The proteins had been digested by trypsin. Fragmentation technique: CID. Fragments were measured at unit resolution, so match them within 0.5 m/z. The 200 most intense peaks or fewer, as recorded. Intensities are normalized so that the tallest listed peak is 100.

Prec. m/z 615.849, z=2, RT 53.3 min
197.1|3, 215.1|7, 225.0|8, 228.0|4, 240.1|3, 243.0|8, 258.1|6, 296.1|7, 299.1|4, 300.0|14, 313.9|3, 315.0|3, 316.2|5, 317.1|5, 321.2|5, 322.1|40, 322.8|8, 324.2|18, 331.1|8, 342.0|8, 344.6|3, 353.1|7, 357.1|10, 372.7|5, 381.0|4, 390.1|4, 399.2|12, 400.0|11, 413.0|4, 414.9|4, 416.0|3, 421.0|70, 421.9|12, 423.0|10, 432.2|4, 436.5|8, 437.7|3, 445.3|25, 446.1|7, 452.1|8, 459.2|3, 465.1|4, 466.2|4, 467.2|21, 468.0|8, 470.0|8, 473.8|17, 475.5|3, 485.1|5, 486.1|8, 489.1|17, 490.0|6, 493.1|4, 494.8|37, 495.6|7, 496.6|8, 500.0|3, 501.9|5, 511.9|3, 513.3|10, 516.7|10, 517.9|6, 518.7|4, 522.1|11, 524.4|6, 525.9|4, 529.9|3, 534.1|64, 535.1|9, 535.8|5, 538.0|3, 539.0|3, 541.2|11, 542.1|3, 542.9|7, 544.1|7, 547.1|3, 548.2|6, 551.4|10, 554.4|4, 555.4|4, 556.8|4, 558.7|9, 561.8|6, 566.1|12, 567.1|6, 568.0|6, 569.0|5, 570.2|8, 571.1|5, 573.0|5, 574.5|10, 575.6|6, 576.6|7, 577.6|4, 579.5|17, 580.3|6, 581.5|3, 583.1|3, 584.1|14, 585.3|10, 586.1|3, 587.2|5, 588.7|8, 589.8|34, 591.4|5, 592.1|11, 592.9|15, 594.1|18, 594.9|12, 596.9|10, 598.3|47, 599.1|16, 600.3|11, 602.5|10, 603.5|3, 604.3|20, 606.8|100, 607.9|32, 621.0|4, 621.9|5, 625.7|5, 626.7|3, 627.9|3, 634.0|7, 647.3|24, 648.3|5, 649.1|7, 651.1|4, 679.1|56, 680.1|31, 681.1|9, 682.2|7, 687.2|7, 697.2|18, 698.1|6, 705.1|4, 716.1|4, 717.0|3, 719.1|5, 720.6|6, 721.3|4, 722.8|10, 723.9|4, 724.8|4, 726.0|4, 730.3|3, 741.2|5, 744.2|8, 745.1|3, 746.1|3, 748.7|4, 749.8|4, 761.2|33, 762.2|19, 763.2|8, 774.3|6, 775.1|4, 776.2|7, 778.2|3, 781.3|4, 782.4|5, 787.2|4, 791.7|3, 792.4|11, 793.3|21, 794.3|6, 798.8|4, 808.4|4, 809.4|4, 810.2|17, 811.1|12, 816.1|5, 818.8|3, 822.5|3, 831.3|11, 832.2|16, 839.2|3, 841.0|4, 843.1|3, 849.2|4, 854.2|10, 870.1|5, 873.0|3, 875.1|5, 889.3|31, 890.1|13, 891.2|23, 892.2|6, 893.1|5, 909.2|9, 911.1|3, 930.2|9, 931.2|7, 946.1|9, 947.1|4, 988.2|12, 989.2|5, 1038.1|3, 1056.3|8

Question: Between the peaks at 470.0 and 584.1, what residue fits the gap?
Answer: The gap equals 114.1 and corresponds to asparagine (N), which has a residue mass of 114.0.

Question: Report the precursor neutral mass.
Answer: The m/z less the proton mass (1.00728), all multiplied by 2, is 1229.683 Da.

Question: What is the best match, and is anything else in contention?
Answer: ELVQNLLVM[+15.9949]R - confident, 99%

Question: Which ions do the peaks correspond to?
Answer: y2 +M[+15.9949]R = 322.1 | y3 +V = 421.0 | y4 +L = 534.1 | y5 +L = 647.3 | y6 +N = 761.2 | y7 +Q = 889.3 | y7 2+ = 445.3 | y8 +V = 988.2 | y8 2+ = 494.8 | y9 2+ +L = 551.4 | b2 +EL = 243.0 | b3 +V = 342.0 | b4 +Q = 470.0 | b5 +N = 584.1 | b6 +L = 697.2 | y6-NH3 = 744.2 | b2-H2O = 225.0 | b5-H2O = 566.1 | b6-H2O = 679.1 | b7-H2O = 792.4 | b7-NH3 = 793.3 | y5 2+ or b3-H2O = 324.2 | precursor-H2O 2+ = 606.8 | y3 isotope = 421.9 | y4 isotope = 535.1 | y5 isotope = 648.3 | b6-H2O isotope = 680.1 | b6 isotope = 698.1 | y6-NH3 isotope = 745.1 | y6 isotope = 762.2 | b7-NH3 isotope = 794.3 | y7 isotope = 890.1 | y8 isotope = 989.2

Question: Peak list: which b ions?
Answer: b2, b3, b4, b5 and b6.

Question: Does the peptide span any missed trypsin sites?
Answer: No.

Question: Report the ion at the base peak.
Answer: At m/z 606.8: precursor-H2O 2+, corresponding to the whole peptide after loss of water.